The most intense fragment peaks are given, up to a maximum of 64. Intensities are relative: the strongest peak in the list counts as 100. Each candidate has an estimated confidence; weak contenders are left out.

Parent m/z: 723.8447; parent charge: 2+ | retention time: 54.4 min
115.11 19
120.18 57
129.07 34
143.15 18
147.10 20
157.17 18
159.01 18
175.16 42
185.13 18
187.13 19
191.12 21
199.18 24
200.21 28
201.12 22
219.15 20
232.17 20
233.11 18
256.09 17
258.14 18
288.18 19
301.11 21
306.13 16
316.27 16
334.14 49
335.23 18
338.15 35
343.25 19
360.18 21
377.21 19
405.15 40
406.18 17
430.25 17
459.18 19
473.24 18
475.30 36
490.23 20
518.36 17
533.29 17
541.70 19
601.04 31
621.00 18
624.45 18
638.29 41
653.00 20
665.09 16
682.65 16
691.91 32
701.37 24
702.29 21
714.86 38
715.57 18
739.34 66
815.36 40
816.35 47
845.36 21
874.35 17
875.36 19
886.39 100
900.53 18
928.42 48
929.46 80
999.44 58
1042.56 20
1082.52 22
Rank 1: AAGTM(ox)LFTYHYR
Confidence in the match: almost certain, 99%
Other possibilities: -
Precursor error: -0.9 ppm
Share of listed intensity explained: 37%
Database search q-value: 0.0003
From protein: Putative virion structural protein 9 (SPN3US_0082, G5DEH5)
Position in protein: 512-523
Protein's organism: Salmonella phage
Order taken from the database: none
Ion assignments: 175.16 = y1 | 338.15 = y2 | 475.30 = y3 | 638.29 = y4 | 739.34 = y5 | 886.39 = y6 | 999.44 = y7 | 624.45 = y9^2+ | 653.00 = y10^2+ | 143.15 = b2 | 200.21 = b3 | 301.11 = b4 | 157.17 = y1-18 | 430.25 = b5-18 | 115.11 = a2 | 533.29 = a6 | 714.86 = parent-18^2+ | 120.18 = Imm-F

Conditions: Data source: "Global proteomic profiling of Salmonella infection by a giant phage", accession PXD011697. The sample derives from Salmonella phage SPN3US. Proteolysis was carried out with trypsin. These spectra were measured on Orbitrap Fusion Lumos. Fragments were measured at unit resolution, so match them within 0.5 m/z.